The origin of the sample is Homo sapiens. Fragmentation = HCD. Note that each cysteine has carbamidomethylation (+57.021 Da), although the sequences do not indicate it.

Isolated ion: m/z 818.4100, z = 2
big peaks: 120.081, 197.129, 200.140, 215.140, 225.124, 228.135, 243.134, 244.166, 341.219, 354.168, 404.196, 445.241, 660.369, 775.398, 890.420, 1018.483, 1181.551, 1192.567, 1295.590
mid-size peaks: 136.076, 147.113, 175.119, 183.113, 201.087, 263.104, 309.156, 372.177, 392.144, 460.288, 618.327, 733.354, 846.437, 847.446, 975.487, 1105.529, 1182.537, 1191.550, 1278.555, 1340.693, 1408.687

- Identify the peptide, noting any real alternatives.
  1. NLINYQDDAELATR	90%

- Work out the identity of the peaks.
  y1+: 175.119
y4+: 460.288
y6+: 660.369
y7+: 775.398
y8+: 890.420
y9+: 1018.483
y10+: 1181.551
y11+: 1295.590
y12+: 1408.687
b2+: 228.135
b3+: 341.219
b5+: 618.327
y11-NH3+: 1278.555
a2+: 200.140
int(AE): 201.087
int(EL-CO): 215.140
int(EL-H2O): 225.124
int(EL): 243.134
Y immonium: 136.076

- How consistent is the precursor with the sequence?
  Calculated m/z: 818.4023; error: +9.4 ppm.

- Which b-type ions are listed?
  b2, b3 and b5.

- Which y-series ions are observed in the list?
  y1, y4, y6, y7, y8, y9, y10, y11 and y12.

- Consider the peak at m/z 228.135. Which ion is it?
  The peak at m/z 228.135 is b2+: the first 2 residues (NL), charge 1+.